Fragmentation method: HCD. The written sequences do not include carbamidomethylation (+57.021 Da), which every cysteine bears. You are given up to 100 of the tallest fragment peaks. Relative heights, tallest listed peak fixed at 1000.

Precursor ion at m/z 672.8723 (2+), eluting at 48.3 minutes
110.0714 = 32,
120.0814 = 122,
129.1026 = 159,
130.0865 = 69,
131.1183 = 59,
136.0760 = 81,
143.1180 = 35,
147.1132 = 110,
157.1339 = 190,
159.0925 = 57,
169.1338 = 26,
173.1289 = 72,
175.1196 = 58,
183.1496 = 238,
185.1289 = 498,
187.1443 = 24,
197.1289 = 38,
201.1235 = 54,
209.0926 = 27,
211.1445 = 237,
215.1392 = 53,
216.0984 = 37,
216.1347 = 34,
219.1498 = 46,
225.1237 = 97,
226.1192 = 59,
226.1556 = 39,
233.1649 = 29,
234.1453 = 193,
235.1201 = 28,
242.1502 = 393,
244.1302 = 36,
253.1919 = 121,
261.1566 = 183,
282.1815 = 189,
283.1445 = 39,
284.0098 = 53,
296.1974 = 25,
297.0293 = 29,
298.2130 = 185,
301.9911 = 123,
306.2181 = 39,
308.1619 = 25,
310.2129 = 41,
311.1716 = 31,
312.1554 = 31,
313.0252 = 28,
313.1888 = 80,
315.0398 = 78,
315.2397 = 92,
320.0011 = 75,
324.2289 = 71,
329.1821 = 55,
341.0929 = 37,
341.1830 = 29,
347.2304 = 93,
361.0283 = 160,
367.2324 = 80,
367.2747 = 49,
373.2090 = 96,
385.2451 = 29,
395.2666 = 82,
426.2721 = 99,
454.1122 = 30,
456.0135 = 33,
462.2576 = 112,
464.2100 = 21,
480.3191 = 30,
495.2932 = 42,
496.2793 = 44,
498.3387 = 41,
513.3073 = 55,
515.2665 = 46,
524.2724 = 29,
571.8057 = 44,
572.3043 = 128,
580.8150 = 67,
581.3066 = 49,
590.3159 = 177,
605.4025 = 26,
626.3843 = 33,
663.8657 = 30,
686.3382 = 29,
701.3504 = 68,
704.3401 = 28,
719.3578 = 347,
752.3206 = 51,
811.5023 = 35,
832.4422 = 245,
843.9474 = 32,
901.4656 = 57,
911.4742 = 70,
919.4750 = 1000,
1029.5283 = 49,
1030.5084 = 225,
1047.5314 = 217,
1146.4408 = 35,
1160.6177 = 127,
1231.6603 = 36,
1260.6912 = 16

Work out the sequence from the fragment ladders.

Precursor m/z 672.8723 at 2+ works out to 1343.730 Da neutral mass.

From a start of water plus a proton (19.018), the y ions read from the C-terminal end:
y1 147.1132: +128.0954 = K
y2 234.1453: +87.0321 = S
y3 347.2304: +113.0851 = L/I
y4 462.2576: +115.0272 = D
y5 590.3159: +128.0583 = Q
y6 719.3578: +129.0419 = E
y7 832.4422: +113.0844 = L/I
y8 919.4750: +87.0328 = S
y9 1047.5314: +128.0564 = Q
y10 1160.6177: +113.0863 = L/I
y11 1231.6603: +71.0426 = A
From the end of the y ladder to the whole peptide (MH+): 113.08 = L/I

Reading the b ions from the N-terminus, with a proton (1.007) as the start:
b2 185.1289: +184.1216 = maybe A + L/I; order not shown
b3 298.2130: +113.0841 = L/I
b4 426.2721: +128.0591 = Q
b5 513.3073: +87.0352 = S
b6 626.3843: +113.0770 = L/I

The assignment is LALQSLEQDLSK, and calculation gives its mass as 1343.730 Da. These steps cannot tell L from I.

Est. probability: 99%
Fragment annotation: [(147.1132, "y1"), (234.1453, "y2"), (347.2304, "y3"), (462.2576, "y4"), (590.3159, "y5"), (719.3578, "y6"), (832.4422, "y7"), (919.4750, "y8"), (1047.5314, "y9"), (524.2724, "y9^2"), (1160.6177, "y10"), (580.8150, "y10^2"), (1231.6603, "y11"), (185.1289, "b2"), (298.2130, "b3"), (426.2721, "b4"), (513.3073, "b5"), (626.3843, "b6"), (129.1026, "y1-H2O"), (130.0865, "y1-NH3"), (216.1347, "y2-H2O"), (572.3043, "y5-H2O"), (701.3504, "y6-H2O"), (901.4656, "y8-H2O"), (1029.5283, "y9-H2O"), (1030.5084, "y9-NH3"), (515.2665, "y9-H2O^2"), (571.8057, "y10-H2O^2"), (495.2932, "b5-H2O"), (496.2793, "b5-NH3"), (157.1339, "a2"), (663.8657, "precursor-H2O^2"), (173.1289, "int SL-CO"), (201.1235, "int SL"), (216.0984, "int QS"), (242.1502, "int LQ"), (311.1716, "int LQS-H2O"), (313.1888, "int ALQ"), (329.1821, "int LQS")]